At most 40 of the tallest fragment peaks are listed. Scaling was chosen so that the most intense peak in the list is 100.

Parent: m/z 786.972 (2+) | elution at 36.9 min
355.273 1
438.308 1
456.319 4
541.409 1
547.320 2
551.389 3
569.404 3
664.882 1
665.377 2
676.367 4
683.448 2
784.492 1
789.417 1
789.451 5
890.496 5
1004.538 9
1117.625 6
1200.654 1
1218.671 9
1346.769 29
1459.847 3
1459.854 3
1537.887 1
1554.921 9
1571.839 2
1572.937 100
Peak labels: [(355.273, "b3"), (438.308, "b4-H2O"), (456.319, "b4"), (541.409, "a5"), (547.320, "y5"), (551.389, "b5-H2O"), (569.404, "b5"), (664.882, "y12-H2O++"), (665.377, "y12-NH3++"), (676.367, "y6"), (683.448, "b6"), (784.492, "b7"), (789.451, "y7"), (890.496, "y8"), (1004.538, "y9"), (1117.625, "y10"), (1200.654, "y11-H2O"), (1218.671, "y11"), (1346.769, "y12"), (1459.847, "y13"), (1572.937, "parent")]
Proposed peptide: LIKTINTLESATLR
Confidence: 99%
Modifications: none; Molecular formula: C69H125N19O22; Monoisotopic mass: 1571.9247 Da; Intensity explained: 92%; Backbone bonds with an ion: 9 of 13; Observed mass: 1571.929 Da; Order taken from the database: S10-R14

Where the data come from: Sample source (organism): Chryseobacterium nematophagum. Recorded for this sample: material: culture supernatant (secreted proteins); genotype: wild type; time: overnight culture; extract: TCA precipitation. Enzyme used for proteolysis: trypsin. The mass spectrometer used for acquisition was timsTOF HT.